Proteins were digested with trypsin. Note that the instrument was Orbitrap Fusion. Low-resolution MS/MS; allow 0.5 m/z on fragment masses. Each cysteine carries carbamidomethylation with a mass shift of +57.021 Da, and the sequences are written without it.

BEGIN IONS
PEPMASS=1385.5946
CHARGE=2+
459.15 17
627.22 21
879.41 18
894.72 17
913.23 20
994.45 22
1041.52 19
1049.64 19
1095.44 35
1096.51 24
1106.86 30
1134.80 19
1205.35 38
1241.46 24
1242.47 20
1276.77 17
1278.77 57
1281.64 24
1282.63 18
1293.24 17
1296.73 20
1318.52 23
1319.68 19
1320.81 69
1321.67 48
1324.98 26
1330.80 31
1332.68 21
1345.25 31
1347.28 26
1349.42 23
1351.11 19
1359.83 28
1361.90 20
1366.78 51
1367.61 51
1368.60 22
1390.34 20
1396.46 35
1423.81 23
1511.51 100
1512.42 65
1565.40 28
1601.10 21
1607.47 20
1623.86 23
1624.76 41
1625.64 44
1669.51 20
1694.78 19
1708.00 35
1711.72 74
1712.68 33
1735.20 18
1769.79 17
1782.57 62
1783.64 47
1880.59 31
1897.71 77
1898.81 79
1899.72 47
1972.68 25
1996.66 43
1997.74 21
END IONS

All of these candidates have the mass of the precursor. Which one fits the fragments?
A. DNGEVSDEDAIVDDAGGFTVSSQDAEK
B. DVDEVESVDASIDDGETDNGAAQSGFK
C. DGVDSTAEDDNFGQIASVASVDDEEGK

Option B.

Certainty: 0.99
Fragment matches: 459.15 b4; 879.41 y9; 994.45 y10; 1041.52 b10-18; 1095.44 y11; 1096.51 y11 iso1; 1106.86 y22(2+); 1241.46 b12-18; 1242.47 b12-18 iso1; 1278.77 y25(2+); 1281.64 y13; 1282.63 y13 iso1; 1396.46 y14; 1511.51 y15; 1512.42 y15 iso1; 1624.76 y16; 1625.64 y16 iso1; 1711.72 y17; 1712.68 y17 iso1; 1782.57 y18; 1783.64 y18 iso1; 1897.71 y19; 1898.81 y19 iso1; 1996.66 y20; 1997.74 y20 iso1